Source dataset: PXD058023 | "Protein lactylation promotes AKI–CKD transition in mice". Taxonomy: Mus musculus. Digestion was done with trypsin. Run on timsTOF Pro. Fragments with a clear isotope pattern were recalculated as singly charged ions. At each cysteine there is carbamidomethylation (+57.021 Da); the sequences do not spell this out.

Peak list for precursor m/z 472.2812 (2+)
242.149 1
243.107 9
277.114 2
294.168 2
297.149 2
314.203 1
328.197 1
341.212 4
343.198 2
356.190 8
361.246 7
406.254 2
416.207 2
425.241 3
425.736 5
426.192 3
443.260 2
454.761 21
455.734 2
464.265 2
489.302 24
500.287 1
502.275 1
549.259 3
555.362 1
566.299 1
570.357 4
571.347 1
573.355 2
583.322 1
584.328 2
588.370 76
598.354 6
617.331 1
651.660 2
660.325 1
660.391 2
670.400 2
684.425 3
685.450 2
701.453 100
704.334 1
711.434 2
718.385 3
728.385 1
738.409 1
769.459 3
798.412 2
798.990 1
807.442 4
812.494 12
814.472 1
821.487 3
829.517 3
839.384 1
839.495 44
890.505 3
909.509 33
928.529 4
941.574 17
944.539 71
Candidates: {"NQLVQK(hib)K": "80%", "NQLVQKK(hib)": "10%"}
Same sequence; the site is what is uncertain.
Protein's organism: Mus musculus
Ion assignments (first sequence):
- y5, 701.453
- y4, 588.370
- y3, 489.302
- y6-NH3, 812.494
- b2, 243.107
- b3, 356.190
- y2, 361.246
- y4-H2O, 570.357
- y5-NH3, 684.425
- y6, 829.517
- internal-QK(hib), 343.198
- a3, 328.197
- b5, 583.322
- internal-QL, 242.149
- y4-NH3, 571.347
- b5-NH3, 566.299